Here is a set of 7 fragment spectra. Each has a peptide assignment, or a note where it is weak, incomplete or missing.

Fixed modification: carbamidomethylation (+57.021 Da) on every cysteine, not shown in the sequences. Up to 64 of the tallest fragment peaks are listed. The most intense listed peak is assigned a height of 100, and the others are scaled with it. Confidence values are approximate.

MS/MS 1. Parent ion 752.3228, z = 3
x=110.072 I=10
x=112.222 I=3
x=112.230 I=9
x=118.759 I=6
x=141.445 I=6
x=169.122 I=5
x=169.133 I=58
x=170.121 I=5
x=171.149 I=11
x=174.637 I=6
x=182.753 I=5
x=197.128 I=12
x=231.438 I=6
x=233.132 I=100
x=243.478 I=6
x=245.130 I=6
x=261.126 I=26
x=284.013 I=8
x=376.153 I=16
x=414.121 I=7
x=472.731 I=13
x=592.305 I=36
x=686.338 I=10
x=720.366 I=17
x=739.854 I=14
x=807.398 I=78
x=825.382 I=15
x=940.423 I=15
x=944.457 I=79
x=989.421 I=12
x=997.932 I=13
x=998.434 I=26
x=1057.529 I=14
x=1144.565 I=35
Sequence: M[Oxidation]LDDDGDTTMSLHSQGSATTR
ID confidence: highly likely
Mods: oxidation on M1; Calculated monoisotopic mass: 2253.9478 Da
Peak assignments: 233.132 a2, 944.457 y9, 807.398 y8, 592.305 y6, 1144.565 y11, 998.434 y19^2+ isotope, 261.126 b2, 720.366 y7, 376.153 b3, 825.382 y16^2+, 940.423 y18^2+, 1057.529 y10, 472.731 y9^2+, 997.932 y19^2+, 197.128 b2-CH4SO, 989.421 y19-NH3^2+, 110.072 imm(H)

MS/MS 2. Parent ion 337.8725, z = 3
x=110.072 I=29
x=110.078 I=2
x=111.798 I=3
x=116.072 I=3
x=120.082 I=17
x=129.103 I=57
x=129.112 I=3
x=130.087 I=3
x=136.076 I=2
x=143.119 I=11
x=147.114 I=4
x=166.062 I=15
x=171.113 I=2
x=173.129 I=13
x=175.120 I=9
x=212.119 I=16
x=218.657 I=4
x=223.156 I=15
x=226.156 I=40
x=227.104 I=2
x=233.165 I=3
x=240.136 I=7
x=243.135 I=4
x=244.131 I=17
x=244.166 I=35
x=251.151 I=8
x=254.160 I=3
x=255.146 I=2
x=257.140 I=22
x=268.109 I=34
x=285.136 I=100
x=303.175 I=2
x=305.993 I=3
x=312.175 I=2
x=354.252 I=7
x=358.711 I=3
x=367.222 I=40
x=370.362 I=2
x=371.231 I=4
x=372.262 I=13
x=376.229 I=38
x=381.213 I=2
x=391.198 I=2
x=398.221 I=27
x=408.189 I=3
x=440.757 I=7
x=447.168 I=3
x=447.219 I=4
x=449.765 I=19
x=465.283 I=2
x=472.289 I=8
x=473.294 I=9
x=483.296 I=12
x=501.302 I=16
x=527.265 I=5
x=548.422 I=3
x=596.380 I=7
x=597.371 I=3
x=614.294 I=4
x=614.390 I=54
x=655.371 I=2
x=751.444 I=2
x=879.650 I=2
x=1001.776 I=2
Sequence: IFHIEKPK
ID confidence: almost certain
Mods: none; Calculated monoisotopic mass: 1010.5913 Da
Peak assignments: 285.136 internal FH, 129.103 y1-H2O, 614.390 y5, 367.222 y6-H2O^2+, 226.156 y2-H2O, 376.229 y6^2+, 244.166 y2, 110.072 imm(H), 398.221 b3, 257.140 internal FH-CO, 449.765 y7^2+, 120.082 imm(F), 501.302 y4, 223.156 internal HI-CO, 372.262 y3, 483.296 y4-H2O, 251.151 internal HI, 354.252 y3-H2O, 440.757 y7-H2O^2+, 596.380 y5-H2O, 527.265 internal FHIE, 371.231 internal IEK, 147.114 y1, 243.135 internal IE, 233.165 a2, 130.087 y1-NH3, 751.444 y6

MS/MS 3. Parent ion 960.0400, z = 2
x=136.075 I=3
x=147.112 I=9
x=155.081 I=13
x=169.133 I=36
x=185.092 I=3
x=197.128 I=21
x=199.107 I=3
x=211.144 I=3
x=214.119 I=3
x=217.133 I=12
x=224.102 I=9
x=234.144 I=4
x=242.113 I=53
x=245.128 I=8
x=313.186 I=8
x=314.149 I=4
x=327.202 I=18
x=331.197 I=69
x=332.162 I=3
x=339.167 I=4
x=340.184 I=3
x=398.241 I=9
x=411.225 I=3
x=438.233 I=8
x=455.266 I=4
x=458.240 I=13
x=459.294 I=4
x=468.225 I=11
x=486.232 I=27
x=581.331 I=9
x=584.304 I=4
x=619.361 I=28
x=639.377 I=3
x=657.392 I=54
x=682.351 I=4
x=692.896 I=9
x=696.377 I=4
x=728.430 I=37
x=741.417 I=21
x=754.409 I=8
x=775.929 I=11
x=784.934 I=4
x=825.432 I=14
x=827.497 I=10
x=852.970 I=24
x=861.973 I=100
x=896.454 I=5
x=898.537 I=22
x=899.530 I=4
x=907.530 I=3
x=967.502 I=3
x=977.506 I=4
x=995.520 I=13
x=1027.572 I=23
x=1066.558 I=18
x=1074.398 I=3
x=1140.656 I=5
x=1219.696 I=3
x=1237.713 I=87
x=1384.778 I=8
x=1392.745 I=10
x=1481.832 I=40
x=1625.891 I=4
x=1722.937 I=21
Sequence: PVPGSPFPLEAVAPTKPSK
ID confidence: almost certain
Mods: none; Calculated monoisotopic mass: 1918.0564 Da
Peak assignments: 861.973 y17^2+, 1237.713 y12, 331.197 y3, 657.392 y6, 242.113 internal PGS, 1481.832 y14, 728.430 y7, 169.133 a2, 619.361 y12^2+, 486.232 internal PGSPF, 852.970 y17-H2O^2+, 1027.572 y10, 898.537 y9, 741.417 y14^2+, 1722.937 y17, 197.128 b2, 327.202 internal PTK, 155.081 internal PG, 217.133 internal PF-CO, 775.929 y15-H2O^2+, 827.497 y8, 398.241 internal APTK, 692.896 y13^2+, 224.102 internal PGS-H2O, 581.331 internal PLEAVA, 147.112 y1, 245.128 internal PF, 438.233 b5, 313.186 y3-H2O, 1384.778 y13, 1140.656 y11, 784.934 y15^2+, 584.304 internal PFPLE, 234.144 y2, 339.167 internal PGSP, 1625.891 y16, 314.149 internal SPF-H2O, 682.351 b7, 455.266 internal PFPL, 459.294 y4, 185.092 internal SP, 639.377 y6-H2O, 332.162 internal SPF, 1219.696 y12-H2O, 411.225 internal PLEA, 199.107 internal PT, 211.144 internal PL, 340.184 internal PLE

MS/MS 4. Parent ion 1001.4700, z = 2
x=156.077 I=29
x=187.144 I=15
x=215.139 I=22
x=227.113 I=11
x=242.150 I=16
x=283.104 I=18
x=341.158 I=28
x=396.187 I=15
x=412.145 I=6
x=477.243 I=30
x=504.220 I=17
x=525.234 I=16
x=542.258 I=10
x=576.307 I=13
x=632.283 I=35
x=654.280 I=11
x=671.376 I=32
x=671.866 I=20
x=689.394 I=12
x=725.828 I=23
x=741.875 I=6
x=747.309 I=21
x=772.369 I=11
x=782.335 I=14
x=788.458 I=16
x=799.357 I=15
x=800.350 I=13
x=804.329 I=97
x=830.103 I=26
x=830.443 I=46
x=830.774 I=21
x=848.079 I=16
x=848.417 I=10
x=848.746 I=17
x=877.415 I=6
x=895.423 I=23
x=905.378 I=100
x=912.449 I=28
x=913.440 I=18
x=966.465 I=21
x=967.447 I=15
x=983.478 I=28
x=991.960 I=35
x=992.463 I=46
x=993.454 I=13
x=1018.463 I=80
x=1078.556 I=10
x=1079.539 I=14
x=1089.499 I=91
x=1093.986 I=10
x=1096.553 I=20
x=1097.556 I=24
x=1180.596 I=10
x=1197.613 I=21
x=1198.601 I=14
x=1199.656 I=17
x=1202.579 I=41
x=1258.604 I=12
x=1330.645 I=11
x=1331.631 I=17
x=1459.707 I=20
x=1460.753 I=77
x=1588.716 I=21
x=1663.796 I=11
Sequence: GNGALEEQLALTGDGAYNAH as its M+1 isotope
ID confidence: more likely than not
Other contenders: GN[Deamidated]GALEEQLALTGDGAYNAH (less likely)
The extra dalton could be deamidation or an isotope peak.
Peak assignments for the leading candidate: 905.378 y9, 804.329 y8, 1089.499 y11, 1018.463 y10, 992.463 prec-NH3^2+, 1202.579 y12, 632.283 y6, 991.960 prec-H2O^2+, 156.077 y1, 912.449 b9, 341.158 y3, 983.478 b10, 1097.556 b11 isotope, 895.423 b9-NH3, 215.139 internal LT, 1197.613 b12, 966.465 b10-NH3, 1588.716 y15, 747.309 y7, 1096.553 b11, 1459.707 y14, 283.104 b4-NH3, 504.220 y4, 242.150 internal QL, 525.234 b6-NH3, 396.187 b5-NH3, 187.144 internal LT-CO, 799.357 b8, 1079.539 b11-NH3, 782.335 b8-NH3, 1330.645 y13, 654.280 b7-NH3, 227.113 y2, 542.258 b6, 1078.556 b11-H2O, 1180.596 b12-NH3

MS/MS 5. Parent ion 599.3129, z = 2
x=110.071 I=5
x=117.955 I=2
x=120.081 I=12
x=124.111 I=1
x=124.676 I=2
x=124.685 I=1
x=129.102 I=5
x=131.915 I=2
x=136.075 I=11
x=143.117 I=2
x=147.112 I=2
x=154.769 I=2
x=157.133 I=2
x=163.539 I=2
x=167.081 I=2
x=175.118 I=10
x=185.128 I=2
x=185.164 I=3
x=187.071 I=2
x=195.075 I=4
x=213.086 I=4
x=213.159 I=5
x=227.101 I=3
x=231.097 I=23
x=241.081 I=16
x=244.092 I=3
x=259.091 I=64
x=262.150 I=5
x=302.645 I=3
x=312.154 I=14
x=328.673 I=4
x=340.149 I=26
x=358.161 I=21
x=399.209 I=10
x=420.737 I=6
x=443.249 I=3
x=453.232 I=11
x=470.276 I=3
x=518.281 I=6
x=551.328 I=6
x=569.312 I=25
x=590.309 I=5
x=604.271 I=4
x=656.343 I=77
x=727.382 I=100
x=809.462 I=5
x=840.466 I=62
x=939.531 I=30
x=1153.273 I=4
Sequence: EEVLASGLHSR
ID confidence: almost certain
Mods: none; Calculated monoisotopic mass: 1196.6149 Da
Peak assignments: 727.382 y7, 656.343 y6, 259.091 b2, 840.466 y8, 939.531 y9, 340.149 b3-H2O, 569.312 y5, 231.097 a2, 358.161 b3, 241.081 b2-H2O, 453.232 b4-H2O, 399.209 y3, 175.118 y1, 420.737 y8^2+, 213.159 internal VL, 262.150 y2, 590.309 prec-H2O^2+, 110.071 imm(H), 328.673 y6^2+, 185.164 internal VL-CO, 470.276 y9^2+, 157.133 internal LA-CO, 185.128 internal LA

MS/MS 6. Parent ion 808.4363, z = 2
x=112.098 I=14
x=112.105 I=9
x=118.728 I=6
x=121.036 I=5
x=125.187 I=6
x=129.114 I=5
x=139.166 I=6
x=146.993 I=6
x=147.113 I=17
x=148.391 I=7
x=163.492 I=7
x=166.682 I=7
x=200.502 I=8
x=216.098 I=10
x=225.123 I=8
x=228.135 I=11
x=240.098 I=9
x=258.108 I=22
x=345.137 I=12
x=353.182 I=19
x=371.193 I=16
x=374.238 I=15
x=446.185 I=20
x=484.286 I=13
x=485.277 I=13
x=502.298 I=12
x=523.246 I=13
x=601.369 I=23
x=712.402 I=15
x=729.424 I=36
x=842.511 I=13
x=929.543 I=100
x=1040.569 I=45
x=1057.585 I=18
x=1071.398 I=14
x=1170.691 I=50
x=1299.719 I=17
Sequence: TSQELQSLQVQNIK
ID confidence: almost certain
Mods: none; Calculated monoisotopic mass: 1614.8577 Da
Peak assignments: 929.543 y8, 1170.691 y10, 1040.569 y9-NH3, 729.424 y6, 601.369 y5, 258.108 internal QE, 446.185 b4, 353.182 internal QEL-H2O, 1057.585 y9, 147.113 y1, 1299.719 y11, 371.193 internal QEL, 712.402 y6-NH3, 374.238 y3, 485.277 y4-NH3, 842.511 y7, 484.286 y4-H2O, 345.137 internal SQE, 502.298 y4, 228.135 internal QV, 216.098 internal SQ, 240.098 internal QE-H2O

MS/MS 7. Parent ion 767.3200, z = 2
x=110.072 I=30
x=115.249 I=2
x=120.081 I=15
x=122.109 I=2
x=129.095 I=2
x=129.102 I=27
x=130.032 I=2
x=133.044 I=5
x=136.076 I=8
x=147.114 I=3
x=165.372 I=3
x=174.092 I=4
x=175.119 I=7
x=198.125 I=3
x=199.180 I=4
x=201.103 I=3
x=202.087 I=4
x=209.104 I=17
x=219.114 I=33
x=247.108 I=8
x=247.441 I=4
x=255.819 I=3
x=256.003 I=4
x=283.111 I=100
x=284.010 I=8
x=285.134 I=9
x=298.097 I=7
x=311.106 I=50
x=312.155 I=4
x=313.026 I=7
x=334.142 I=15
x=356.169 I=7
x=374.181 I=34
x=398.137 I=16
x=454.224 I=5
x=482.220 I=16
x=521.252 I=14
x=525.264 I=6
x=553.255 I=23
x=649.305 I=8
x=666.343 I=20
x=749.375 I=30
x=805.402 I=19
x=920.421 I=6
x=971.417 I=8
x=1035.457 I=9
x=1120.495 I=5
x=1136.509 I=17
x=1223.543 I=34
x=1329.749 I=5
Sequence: M[Oxidation]YSTDDGVQFHAF
ID confidence: almost certain
Mods: oxidation on M1; Calculated monoisotopic mass: 1532.6242 Da
Peak assignments: 283.111 a2, 311.106 b2, 374.181 y3, 1223.543 y11, 219.114 y2-H2O, 110.072 imm(H), 805.402 y7, 209.104 internal HA, 1136.509 y10, 398.137 b3, 120.081 imm(F), 334.142 b3-CH4SO, 521.252 y4, 285.134 internal FH, 1035.457 y9, 649.305 y5, 136.076 imm(Y), 247.108 b2-CH4SO, 356.169 y3-H2O, 920.421 y8

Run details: Sample organism: Homo sapiens. These are HCD spectra.